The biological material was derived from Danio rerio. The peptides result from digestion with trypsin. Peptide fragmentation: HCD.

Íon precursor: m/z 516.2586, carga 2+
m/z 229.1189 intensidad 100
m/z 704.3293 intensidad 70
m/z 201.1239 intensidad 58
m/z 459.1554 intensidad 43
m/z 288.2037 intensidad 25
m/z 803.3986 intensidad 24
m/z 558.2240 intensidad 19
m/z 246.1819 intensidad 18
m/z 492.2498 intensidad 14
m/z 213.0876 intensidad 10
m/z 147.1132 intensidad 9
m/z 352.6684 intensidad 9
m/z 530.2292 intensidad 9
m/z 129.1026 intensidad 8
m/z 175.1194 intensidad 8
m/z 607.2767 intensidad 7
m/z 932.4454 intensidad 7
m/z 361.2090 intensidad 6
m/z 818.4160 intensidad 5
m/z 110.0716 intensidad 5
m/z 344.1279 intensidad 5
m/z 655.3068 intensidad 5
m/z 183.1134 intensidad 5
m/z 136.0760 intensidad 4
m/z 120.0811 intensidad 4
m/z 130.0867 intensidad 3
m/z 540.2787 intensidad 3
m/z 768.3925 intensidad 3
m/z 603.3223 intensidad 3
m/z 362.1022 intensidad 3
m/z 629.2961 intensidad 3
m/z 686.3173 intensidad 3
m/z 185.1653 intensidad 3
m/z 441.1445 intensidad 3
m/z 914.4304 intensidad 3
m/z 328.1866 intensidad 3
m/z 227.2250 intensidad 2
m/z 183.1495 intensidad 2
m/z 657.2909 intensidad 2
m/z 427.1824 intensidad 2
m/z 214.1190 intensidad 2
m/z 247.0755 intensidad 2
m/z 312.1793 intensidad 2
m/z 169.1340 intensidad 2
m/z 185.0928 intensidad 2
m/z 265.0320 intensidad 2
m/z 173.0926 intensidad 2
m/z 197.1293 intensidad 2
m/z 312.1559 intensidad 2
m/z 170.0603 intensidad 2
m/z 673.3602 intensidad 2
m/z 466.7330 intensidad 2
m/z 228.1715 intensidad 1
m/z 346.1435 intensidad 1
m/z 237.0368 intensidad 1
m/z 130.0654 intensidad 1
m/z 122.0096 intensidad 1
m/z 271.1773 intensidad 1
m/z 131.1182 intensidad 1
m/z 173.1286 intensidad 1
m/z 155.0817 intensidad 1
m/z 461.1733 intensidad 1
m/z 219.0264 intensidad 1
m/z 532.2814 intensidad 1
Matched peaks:
mz,ion
147.11,y1
246.18,y2
361.21,y3
492.25,y4
607.28,y5
704.33,y6
352.67,y6^2
803.40,y7
932.45,y8
229.12,b2
328.19,b3
129.10,y1-H2O
130.09,y1-NH3
228.17,y2-H2O
686.32,y6-H2O
914.43,y8-H2O
201.12,a2
169.13,internal VP-CO
185.09,internal PD-CO
197.13,internal VP
213.09,internal PD
247.08,internal DM
312.16,internal VPD
344.13,internal PDM
346.14,internal MDV
362.10,internal DMD
459.16,internal PDMD
461.17,internal DMDV
558.22,internal PDMDV
Top hit: VEVPDMDVK
Match probability: 99%
Mods: none
Formula: C44H74N10O16S
Precursor error: +2.1 ppm
Matched intensity: 79%
Bonds covered: 8 of 8
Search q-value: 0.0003
Protein: AHNAK nucleoprotein (ahnak, F1QZ50)
Protein positions: 3961-3969
Organism: Danio rerio
Observed mass: 1030.503 Da